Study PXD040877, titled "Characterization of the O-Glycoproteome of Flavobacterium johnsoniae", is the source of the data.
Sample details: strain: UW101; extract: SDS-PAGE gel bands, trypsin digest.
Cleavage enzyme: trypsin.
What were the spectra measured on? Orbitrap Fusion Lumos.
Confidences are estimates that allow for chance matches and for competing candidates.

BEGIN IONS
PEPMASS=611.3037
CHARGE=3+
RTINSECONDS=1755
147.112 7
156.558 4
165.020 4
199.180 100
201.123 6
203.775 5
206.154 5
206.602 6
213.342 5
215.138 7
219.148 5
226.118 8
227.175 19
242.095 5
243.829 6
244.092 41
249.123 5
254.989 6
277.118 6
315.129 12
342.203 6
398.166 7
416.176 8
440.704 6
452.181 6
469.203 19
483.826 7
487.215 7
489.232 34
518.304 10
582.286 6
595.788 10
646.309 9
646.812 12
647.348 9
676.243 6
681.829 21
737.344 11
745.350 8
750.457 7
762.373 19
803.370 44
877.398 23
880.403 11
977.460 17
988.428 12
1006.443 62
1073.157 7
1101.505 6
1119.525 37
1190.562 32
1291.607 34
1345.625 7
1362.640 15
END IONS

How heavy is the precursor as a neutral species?
Multiplying (m/z − 1.00728) by 3 gives a neutral mass of 1830.889 Da.

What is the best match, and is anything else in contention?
{"LIDQATAIEDDETRNK": "99%"}

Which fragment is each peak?
y1 at 147.112, a2 at 199.180, b2 at 227.175, int. DQ at 244.092, int. DQA at 315.129, b3 at 342.203, int. DQAT at 416.176, y4 at 518.304, y10++ at 595.788, y11++ at 646.309, y11++ isotope at 646.812, y5 at 647.348, y12++ at 681.829, y13-NH3++ at 737.344, y6-NH3 at 745.350, y6 at 762.373, y14++ at 803.370, y7 at 877.398, y8-H2O at 988.428, y8 at 1006.443, y9-H2O at 1101.505, y9 at 1119.525, y10 at 1190.562, y11 at 1291.607, y12-NH3 at 1345.625, y12 at 1362.640

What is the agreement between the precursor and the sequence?
A theoretical m/z of 611.3059 puts the error at -3.6 ppm.

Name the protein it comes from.
DUF4290 domain-containing protein (Fjoh_0132, A5FNP9), residues 38 to 53.

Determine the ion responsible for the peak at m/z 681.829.
Peak at m/z 681.829, assigned y12++: the last 12 residues (ATAIEDDETRNK), charge 2+.